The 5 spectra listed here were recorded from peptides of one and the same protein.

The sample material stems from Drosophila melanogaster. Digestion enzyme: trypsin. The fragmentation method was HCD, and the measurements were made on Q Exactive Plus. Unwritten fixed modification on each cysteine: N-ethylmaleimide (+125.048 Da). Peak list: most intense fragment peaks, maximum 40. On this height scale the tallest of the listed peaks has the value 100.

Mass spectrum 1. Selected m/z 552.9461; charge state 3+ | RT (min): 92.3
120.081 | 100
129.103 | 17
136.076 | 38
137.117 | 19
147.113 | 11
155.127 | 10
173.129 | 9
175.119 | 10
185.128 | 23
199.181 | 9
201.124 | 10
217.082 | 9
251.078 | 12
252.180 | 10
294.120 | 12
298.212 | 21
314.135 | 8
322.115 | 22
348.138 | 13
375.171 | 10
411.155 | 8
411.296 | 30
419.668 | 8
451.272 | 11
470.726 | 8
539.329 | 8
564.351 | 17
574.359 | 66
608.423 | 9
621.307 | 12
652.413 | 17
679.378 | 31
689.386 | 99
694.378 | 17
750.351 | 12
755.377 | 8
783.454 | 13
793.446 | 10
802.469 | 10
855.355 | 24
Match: FCK[Label:13C(6)15N(2)]DNNLDYIIR[Label:13C(6)15N(4)] (very strong)
Peak identities:
m/z 120.08: immonium F
m/z 136.08: immonium Y
m/z 185.13: y(1)
m/z 298.21: y(2)
m/z 314.14: b(4)++
m/z 348.14: a(2)
m/z 411.30: y(3)
m/z 419.67: b(6)-NH3++
m/z 574.36: y(4)
m/z 689.39: y(5)
m/z 755.38: y(11)++
m/z 802.47: y(6)
m/z 855.36: b(6)

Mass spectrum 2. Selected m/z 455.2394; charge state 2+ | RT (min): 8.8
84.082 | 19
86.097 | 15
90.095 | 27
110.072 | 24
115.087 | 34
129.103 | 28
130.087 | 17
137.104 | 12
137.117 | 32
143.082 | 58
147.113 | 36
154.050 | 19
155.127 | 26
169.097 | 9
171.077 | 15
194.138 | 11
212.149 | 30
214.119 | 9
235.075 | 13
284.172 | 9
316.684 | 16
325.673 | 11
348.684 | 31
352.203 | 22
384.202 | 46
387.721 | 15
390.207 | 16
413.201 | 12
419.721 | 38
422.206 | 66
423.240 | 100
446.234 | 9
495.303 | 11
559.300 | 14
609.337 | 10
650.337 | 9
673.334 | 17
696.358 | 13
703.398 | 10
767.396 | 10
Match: AAAHM[Oxidation]SLGK[Label:13C(6)15N(2)] (very strong)
Peak identities:
m/z 86.10: immonium L/I
m/z 110.07: immonium H
m/z 115.09: a(2)
m/z 137.12: y(1)-H2O
m/z 143.08: b(2)
m/z 155.13: y(1)
m/z 194.14: y(2)-H2O
m/z 212.15: y(2)
m/z 214.12: b(3)
m/z 316.68: y(6)-CH4SO++
m/z 348.68: y(6)++
m/z 352.20: y(7)-CH4SO++
m/z 384.20: y(7)++
m/z 387.72: y(8)-CH4SO++
m/z 419.72: y(8)++
m/z 423.24: parent-CH4SO++
m/z 446.23: parent-H2O++
m/z 495.30: y(5)-CH4SO
m/z 559.30: y(5)
m/z 696.36: y(6)
m/z 703.40: y(7)-CH4SO
m/z 767.40: y(7)

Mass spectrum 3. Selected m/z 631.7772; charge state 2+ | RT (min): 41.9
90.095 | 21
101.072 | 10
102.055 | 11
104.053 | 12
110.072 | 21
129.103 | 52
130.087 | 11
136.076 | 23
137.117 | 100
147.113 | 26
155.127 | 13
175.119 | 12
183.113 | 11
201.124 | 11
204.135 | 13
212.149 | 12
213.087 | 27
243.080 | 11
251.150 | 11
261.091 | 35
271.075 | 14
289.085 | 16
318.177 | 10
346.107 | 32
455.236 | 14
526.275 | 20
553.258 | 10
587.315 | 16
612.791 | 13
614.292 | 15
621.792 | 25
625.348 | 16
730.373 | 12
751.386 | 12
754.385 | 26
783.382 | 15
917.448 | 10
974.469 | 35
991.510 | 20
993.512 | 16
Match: [Delta:H(2)C(2)]-DM[Oxidation]GYEVAHNGK (strong)
Peak identities:
m/z 102.06: immonium E
m/z 104.05: immonium M
m/z 110.07: immonium H
m/z 129.10: y(1)-H2O
m/z 130.09: y(1)-NH3
m/z 136.08: immonium Y
m/z 147.11: y(1)
m/z 204.14: y(2)
m/z 261.09: a(2)
m/z 271.08: b(2)-H2O
m/z 289.09: b(2)
m/z 318.18: y(3)
m/z 346.11: b(3)
m/z 455.24: y(4)
m/z 526.28: y(5)
m/z 625.35: y(6)
m/z 754.39: y(7)
m/z 917.45: y(8)
m/z 974.47: y(9)

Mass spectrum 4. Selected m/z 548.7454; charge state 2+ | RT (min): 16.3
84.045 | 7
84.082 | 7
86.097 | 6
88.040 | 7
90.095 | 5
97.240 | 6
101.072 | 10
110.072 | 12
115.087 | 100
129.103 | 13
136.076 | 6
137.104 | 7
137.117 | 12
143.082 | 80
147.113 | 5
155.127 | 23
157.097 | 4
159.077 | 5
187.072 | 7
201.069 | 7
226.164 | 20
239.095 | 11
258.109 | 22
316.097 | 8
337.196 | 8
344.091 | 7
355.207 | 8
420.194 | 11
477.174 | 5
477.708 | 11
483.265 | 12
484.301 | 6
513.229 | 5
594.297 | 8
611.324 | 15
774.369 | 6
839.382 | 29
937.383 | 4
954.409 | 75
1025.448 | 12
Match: AADCQQEAK[Label:13C(6)15N(2)] (very strong)
Peak identities:
m/z 84.05: immonium E-H2O
m/z 88.04: immonium D
m/z 101.07: immonium Q
m/z 115.09: a(2)
m/z 137.12: y(1)-H2O
m/z 143.08: b(2)
m/z 155.13: y(1)
m/z 159.08: internal AD-CO
m/z 187.07: internal AD
m/z 226.16: y(2)
m/z 258.11: b(3)
m/z 316.10: internal DC-CO
m/z 337.20: y(3)-H2O
m/z 344.09: internal DC
m/z 355.21: y(3)
m/z 420.19: y(6)++
m/z 477.71: y(7)++
m/z 483.27: y(4)
m/z 513.23: y(8)++
m/z 594.30: y(5)-NH3
m/z 611.32: y(5)
m/z 839.38: y(6)
m/z 937.38: y(7)-NH3
m/z 954.41: y(7)
m/z 1025.45: y(8)

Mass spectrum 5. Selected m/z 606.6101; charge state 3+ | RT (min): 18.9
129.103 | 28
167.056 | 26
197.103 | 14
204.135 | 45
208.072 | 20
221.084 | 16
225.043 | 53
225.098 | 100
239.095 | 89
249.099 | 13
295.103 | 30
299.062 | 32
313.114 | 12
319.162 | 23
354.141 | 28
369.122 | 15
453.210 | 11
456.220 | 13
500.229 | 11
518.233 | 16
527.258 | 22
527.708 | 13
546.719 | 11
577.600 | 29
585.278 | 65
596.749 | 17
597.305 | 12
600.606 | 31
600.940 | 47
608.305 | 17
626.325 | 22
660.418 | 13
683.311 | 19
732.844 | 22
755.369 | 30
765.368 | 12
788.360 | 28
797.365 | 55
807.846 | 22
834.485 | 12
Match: SHEVKDM[Oxidation]GYEVAHN[Deamidated]GK (very strong)
Peak identities:
m/z 129.10: y(1)-H2O
m/z 197.10: a(2)
m/z 204.14: y(2)
m/z 225.10: b(2)
m/z 319.16: y(3)
m/z 354.14: b(3)
m/z 453.21: b(4)
m/z 456.22: y(4)
m/z 527.26: y(5)
m/z 577.60: y(15)+++
m/z 585.28: parent-CH4SO+++
m/z 596.75: b(10)++
m/z 600.61: parent-H2O+++
m/z 600.94: parent-NH3+++
m/z 626.33: y(6)
m/z 683.31: y(12)++
m/z 732.84: y(13)++
m/z 755.37: y(7)
m/z 765.37: y(14)-CH4SO++
m/z 788.36: y(14)-H2O++
m/z 797.37: y(14)++
m/z 807.85: b(14)++

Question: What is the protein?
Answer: protein-serine/threonine phosphatase (PpD3, Q9VH81).

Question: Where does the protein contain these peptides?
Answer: AADCQQEAK (11-19), AAAHMSLGK (124-132), FCKDNNLDYIIR (436-447), SHEVKDMGYEVAHNGK (448-463), DMGYEVAHNGK (453-463).

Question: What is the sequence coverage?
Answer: Coverage = 46/520 residues = 9%.